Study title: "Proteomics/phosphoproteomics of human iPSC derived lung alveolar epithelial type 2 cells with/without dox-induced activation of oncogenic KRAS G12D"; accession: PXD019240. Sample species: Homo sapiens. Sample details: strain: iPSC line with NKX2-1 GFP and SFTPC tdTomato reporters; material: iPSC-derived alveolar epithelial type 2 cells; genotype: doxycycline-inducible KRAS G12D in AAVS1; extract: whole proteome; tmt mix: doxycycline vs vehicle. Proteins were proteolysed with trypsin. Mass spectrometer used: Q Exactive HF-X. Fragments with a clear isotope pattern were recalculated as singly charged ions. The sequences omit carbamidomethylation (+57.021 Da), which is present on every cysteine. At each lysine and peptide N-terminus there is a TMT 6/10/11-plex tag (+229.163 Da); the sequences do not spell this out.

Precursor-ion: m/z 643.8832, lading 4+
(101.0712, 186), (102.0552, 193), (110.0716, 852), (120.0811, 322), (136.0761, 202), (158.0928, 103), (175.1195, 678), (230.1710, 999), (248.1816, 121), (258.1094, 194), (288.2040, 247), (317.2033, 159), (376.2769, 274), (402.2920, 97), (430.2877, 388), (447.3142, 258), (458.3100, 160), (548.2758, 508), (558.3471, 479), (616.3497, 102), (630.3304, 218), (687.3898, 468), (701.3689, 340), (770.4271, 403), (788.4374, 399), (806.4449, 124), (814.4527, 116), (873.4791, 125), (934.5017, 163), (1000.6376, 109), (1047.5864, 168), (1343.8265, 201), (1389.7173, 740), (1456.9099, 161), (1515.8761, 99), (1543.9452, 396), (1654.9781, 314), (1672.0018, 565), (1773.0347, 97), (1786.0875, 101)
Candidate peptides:
* SLQETIQSLKLTNQELLR (confidence 0.99)
Mods: only the fixed ones; Formula: C107[13C]8H200N28[15N]2O35; Monoisotopic mass: 2571.5001 Da; Error: +1.4 ppm; Intensity explained: 57%; Backbone bonds with an ion: 12 of 17; Measured neutral mass: 2571.504 Da; Order not fixed by the main ion series: K10-L11, T12-L16
Annotated peaks:
175.1195: y1 +R
288.2040: y2 +L
873.4791: y7
1343.8265: y9 +KL
1456.9099: y10 +L
1543.9452: y11 +S
1672.0018: y12 +Q
317.2033: b1 +S
430.2877: b2 +L
558.3471: b3 +Q
687.3898: b4 +E
788.4374: b5 +T
158.0928: y1-NH3
1654.9781: y12-NH3
770.4271: b5-H2O
402.2920: a2
258.1094: internal QE
101.0712: imm. Q
102.0552: imm. E
230.1710: intact tag